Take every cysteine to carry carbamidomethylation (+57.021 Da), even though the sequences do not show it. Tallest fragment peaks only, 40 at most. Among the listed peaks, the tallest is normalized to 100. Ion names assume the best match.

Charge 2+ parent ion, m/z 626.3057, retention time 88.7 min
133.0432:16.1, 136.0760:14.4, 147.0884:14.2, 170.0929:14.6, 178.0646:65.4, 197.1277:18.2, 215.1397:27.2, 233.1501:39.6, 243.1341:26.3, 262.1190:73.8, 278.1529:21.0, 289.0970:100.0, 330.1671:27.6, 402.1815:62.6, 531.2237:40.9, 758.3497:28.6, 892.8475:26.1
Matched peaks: 233.1501 (y2+) | 289.0970 (b2+) | 402.1815 (b3+) | 531.2237 (b4+) | 758.3497 (b6+) | 215.1397 (y2-H2O+) | 330.1671 (y3-NH3+) | 133.0432 (a1+) | 243.1341 (LE internal) | 262.1190 (NF internal)
What it could be:
1. CQLEINFNTL 99%
Chemical formula: C54H86N14O18S | Calculated monoisotopic mass: 1250.5965 Da | Mass error: +0.3 ppm | Cleavages seen: 5 of 9 | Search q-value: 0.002 | Measured neutral mass: 1250.597 Da | Peptide ends: one end was not made by the enzyme | Order not shown by the fragments: C1-Q2, I5-N6, F7-N8, T9-L10

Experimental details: Species sampled: Mus musculus. Recorded for this sample: material: soleus muscle fiber sarcoplasm, laser-microdissected; extract: tryptic digest. The peptides come from proteins digested with trypsin. What were the spectra measured on? Q Exactive.